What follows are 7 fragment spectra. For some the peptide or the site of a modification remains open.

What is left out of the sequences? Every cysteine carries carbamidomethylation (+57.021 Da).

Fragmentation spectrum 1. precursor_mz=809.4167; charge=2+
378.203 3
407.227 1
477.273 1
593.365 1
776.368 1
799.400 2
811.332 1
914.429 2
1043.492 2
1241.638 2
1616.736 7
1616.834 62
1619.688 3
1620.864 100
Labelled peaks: 407.227 is y3; 799.400 is y6; 914.429 is y7; 378.203 is b2; 477.273 is b3
ID: YK[hydroxyisobutyryl]VVQDTYQIM[Oxidation]K
Estimated confidence: 40%
Competing matches: none close
Neutral mass: 1616.819 Da

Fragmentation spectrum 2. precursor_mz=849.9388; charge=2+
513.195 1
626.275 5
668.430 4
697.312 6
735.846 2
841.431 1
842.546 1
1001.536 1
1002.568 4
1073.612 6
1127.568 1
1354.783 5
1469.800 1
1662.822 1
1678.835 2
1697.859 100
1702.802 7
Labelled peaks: 842.546 is y6; 1002.568 is y7; 1073.612 is y8; 1354.783 is y11; 1469.800 is y12; 513.195 is b6; 626.275 is b7; 697.312 is b8; 841.431 is prec-NH3(2+)
ID: GGDDPAIACQK[hydroxyisobutyryl]VILR
Estimated confidence: 40%
Competing matches: none close
Neutral mass: 1697.863 Da

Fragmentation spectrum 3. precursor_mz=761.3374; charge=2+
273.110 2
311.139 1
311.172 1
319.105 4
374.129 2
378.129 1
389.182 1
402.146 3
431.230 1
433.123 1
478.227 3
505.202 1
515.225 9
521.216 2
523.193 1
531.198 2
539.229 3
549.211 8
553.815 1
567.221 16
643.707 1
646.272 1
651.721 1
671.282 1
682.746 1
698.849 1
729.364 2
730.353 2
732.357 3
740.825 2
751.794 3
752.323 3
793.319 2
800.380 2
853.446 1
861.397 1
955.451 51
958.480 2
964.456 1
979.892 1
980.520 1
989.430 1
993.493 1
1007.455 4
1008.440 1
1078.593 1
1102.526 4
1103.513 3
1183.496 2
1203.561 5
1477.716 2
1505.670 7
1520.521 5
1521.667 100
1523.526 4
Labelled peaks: 515.225 is y4; 729.364 is y5; 955.451 is y7; 478.227 is y7(2+); 1102.526 is y8; 1203.561 is y9; 319.105 is b3; 567.221 is b5; 793.319 is b7; 1007.455 is b8; 402.146 is b4-H2O; 549.211 is b5-H2O; 646.272 is b6-H2O; 989.430 is b8-H2O; 539.229 is a5; 752.323 is prec-H2O(2+); 1521.667 is prec; 800.380 is int(PEK[hydroxyisobutyryl]PDF)
ID: TGCTFPEK[hydroxyisobutyryl]PDFH
Estimated confidence: 40%
Competing matches: none close
Neutral mass: 1520.660 Da

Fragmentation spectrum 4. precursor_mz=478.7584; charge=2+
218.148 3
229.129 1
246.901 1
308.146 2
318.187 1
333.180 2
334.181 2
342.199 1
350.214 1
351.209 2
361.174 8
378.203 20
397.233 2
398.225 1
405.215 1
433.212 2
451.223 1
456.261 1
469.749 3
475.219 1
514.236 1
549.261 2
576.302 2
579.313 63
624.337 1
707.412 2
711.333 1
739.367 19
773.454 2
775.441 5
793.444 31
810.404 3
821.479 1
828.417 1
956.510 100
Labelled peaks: 218.148 is y2; 333.180 is y3; 579.313 is y5; 793.444 is y6; 378.203 is b2; 624.337 is b4; 739.367 is b5; 810.404 is b6; 775.441 is y6-H2O; 361.174 is b2-NH3; 469.749 is prec-H2O(2+); 956.510 is prec; 433.212 is int(VFDA); 576.302 is int(K[hydroxyisobutyryl]VFD)
ID: YK[hydroxyisobutyryl]VFDAK
Estimated confidence: 90%
Competing matches: none close
Modifications: hydroxyisobutyrylation on K2 | Neutral mass: 955.502 Da

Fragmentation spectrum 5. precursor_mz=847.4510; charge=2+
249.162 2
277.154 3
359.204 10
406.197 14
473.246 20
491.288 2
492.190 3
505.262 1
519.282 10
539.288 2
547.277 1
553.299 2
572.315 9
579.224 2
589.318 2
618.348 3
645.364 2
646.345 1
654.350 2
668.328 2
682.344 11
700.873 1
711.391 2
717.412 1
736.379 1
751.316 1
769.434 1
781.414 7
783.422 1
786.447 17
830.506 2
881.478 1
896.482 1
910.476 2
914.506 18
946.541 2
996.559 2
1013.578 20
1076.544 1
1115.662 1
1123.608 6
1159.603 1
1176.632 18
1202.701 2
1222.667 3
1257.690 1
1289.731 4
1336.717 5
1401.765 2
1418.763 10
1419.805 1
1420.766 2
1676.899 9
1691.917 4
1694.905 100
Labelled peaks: 618.348 is y5; 717.412 is y6; 830.506 is y7; 1115.662 is y10; 1202.701 is y11; 492.190 is b4; 579.224 is b5; 751.316 is b7; 1076.544 is b10
ID: CM[Oxidation]ALSTAILVGEAKK[hydroxyisobutyryl]
Estimated confidence: 30%
Competing matches: CM[Oxidation]ALSTAILVGEAK[hydroxyisobutyryl]K 10%
Localization is not certain.
Neutral mass: 1692.887 Da

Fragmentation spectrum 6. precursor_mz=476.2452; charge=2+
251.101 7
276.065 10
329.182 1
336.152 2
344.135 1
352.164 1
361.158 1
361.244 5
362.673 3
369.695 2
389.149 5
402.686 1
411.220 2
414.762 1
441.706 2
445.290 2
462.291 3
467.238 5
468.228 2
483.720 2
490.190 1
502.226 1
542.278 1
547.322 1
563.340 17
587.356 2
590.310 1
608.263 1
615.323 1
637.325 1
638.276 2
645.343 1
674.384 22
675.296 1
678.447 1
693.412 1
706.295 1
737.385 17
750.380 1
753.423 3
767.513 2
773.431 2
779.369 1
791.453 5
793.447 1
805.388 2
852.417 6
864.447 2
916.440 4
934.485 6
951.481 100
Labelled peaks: 361.244 is y2; 462.291 is y3; 563.340 is y4; 791.453 is y6; 276.065 is b2; 389.149 is b3; 361.158 is a3; 467.238 is prec-H2O(2+); 951.481 is prec
ID: CDLTTK[hydroxyisobutyryl]K
Estimated confidence: 80%
Competing matches: CDLTTKK[hydroxyisobutyryl] 10%
Localization is not certain.
Neutral mass: 950.476 Da

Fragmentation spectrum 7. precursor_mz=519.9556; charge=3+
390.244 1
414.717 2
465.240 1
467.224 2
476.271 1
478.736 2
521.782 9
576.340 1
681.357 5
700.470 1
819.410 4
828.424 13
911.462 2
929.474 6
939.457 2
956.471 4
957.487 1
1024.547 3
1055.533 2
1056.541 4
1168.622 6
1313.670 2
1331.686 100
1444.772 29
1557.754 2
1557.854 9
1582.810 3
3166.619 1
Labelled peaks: 476.271 is y3; 819.410 is y6; 956.471 is y7; 478.736 is y7(2+); 1055.533 is y8; 1168.622 is y9; 1331.686 is y10; 1444.772 is y11; 390.244 is b3; 1313.670 is y10-H2O; 1557.854 is prec
ID: IIYIVHDEVK[hydroxyisobutyryl]DK
Estimated confidence: 90%
Competing matches: none close
Modifications: hydroxyisobutyrylation on K10 | Neutral mass: 1556.845 Da

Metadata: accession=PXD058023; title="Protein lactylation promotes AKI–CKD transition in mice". Organism of origin: Mus musculus. Proteins were digested with trypsin. Mass spectrometer: timsTOF Pro. Processing: isotope clusters collapsed and converted to charge 1; other peaks left as measured.